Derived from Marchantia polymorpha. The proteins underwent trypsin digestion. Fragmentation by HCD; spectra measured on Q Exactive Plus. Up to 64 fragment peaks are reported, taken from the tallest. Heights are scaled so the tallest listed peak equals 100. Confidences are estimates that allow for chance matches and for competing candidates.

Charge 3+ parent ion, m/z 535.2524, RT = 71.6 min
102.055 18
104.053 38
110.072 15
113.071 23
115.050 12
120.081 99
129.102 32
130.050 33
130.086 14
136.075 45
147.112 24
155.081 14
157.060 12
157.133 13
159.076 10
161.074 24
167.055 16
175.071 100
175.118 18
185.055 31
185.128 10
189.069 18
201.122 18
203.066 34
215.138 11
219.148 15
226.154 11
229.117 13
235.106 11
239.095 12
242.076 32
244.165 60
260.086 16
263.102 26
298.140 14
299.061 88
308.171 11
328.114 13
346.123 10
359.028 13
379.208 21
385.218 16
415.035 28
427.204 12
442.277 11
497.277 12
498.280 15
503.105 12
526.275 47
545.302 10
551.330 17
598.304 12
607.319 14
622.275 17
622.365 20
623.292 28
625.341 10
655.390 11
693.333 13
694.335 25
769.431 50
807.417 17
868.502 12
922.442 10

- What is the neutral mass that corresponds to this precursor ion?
  Mass (neutral) 1602.735 Da, computed as (m/z − 1.00728) × 3.

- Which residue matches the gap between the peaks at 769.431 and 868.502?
  Peak-to-peak difference 99.071; matches valine (V), residue mass 99.068.

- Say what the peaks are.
  147.112 is y_1 +K | 244.165 is y_2 +P | 551.330 is y_5 +AHV | 622.365 is y_6 +A | 769.431 is y_7 +F | 385.218 is y_7^2+ | 868.502 is y_8 +V | 607.319 is y_11^2+ +EDT | 203.066 is b_2 +DS | 260.086 is b_3 +G | 129.102 is y_1-H2O | 130.086 is y_1-NH3 | 226.154 is y_2-H2O | 598.304 is y_11-H2O^2+ | 185.055 is b_2-H2O | 242.076 is b_3-H2O | 175.071 is a_2 | 161.074 is int. GM-CO | 189.069 is int. GM | 201.122 is int. TV | 308.171 is int. AHV | 328.114 is int. EDT-H2O | 346.123 is int. EDT | 379.208 is int. AAHV | 102.055 is imm(E) | 104.053 is imm(M) | 110.072 is imm(H) | 120.081 is imm(F)

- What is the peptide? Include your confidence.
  {"DSGMEDTVFAAHVPK": "99%"}

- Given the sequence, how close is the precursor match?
  Expected m/z 535.2522; deviation +0.4 ppm.